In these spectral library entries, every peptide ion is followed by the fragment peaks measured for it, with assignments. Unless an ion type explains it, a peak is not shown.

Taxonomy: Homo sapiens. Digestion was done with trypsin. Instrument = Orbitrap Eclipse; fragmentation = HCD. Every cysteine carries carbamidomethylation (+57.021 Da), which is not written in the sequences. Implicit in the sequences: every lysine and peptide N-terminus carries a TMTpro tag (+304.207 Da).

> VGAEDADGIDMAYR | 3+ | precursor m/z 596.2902
• 136.08;96 "Imm-Y"
• 158.09;59 "y1-17"
• 159.08;104 "internal DA-28"
• 175.12;237 "y1"
• 187.07;118 "internal DA"
• 201.09;41 "internal AE"
• 207.11;46 "internal AY-28"
• 219.08;54 "internal DM-28"
• 227.07;131 "internal ED-18"
• 235.11;33 "internal AY"
• 244.09;38 "internal ADG"
• 245.08;148 "internal ED"
• 247.07;72 "internal DM"
• 286.14;71 "internal DGI"
• 298.10;43 "internal AED-18"
• 302.10;47 "internal DAD"
• 305.21;96 "tag ion"
• 316.11;45 "internal AED"
• 318.11;95 "internal DMA"
• 321.15;163 "y2-17"
• 338.18;116 "y2"
• 373.13;44 "internal GAED"
• 376.29;111 "a1"
• 392.19;57 "y3-17"
• 401.17;35 "internal DGID"
• 404.28;488 "b1"
• 409.22;157 "y3"
• 461.30;576 "b2"
• 504.35;132 "a3"
• 523.23;32 "y4-17"
• 532.34;893 "b3"
• 540.26;652 "y4"
• 633.39;60 "a4"
• 655.28;1000 "y5"
• 661.38;440 "b4"
• 758.40;61 "b5-18"
• 768.37;134 "y6"
• 776.41;745 "b5"
• 825.39;535 "y7"
• 847.45;79 "b6"
• 922.40;48 "y8-18"
• 940.42;358 "y8"
• 962.47;112 "b7"
• 1001.48;38 "b8-18"
• 1011.45;78 "y9"
• 1019.49;274 "b8"
• 1126.48;54 "y10"
Reliability: near certain

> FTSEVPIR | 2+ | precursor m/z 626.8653
• 120.08;66 "Imm-F"
• 158.09;104 "y1-17"
• 175.12;706 "y1"
• 271.18;99 "y2-17"
• 305.21;230 "tag ion"
• 368.23;664 "y3-17"
• 385.26;457 "y3"
• 424.29;104 "a1"
• 452.28;178 "b1"
• 467.30;86 "y4-17"
• 484.32;1000 "y4"
• 553.33;117 "b2"
• 622.35;80 "b3-18"
• 640.36;141 "b3"
• 700.40;127 "y6"
• 741.41;152 "a4"
• 751.39;94 "b4-18"
• 769.40;811 "b4"
• 801.44;201 "y7"
• 840.48;114 "a5"
• 868.47;461 "b5"
Reliability: near certain

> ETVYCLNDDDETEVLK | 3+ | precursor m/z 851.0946
• 136.08;139 "Imm-Y"
• 213.09;88 "internal ET-18"
• 230.08;78 "internal ND"
• 231.10;97 "internal ET"
• 245.08;58 "internal DE"
• 305.21;86 "tag ion"
• 324.10;67 "internal YC"
• 328.11;56 "internal DET-18"
• 346.12;53 "internal DET"
• 434.26;218 "b1"
• 451.32;959 "y1"
• 460.13;72 "internal NDDD"
• 535.30;331 "b2"
• 564.40;1000 "y2"
• 606.38;125 "a3"
• 616.36;102 "b3-18"
• 634.37;889 "b3"
• 663.47;396 "y3"
• 769.44;48 "a4"
• 792.51;121 "y4"
• 797.43;718 "b4"
• 893.56;156 "y5"
• 929.47;109 "a5"
• 957.46;604 "b5"
• 1042.55;70 "a6"
• 1070.55;266 "b6"
• 1184.59;134 "b7"
• 1299.61;85 "b8"
• 1414.64;51 "b9"
Reliability: near certain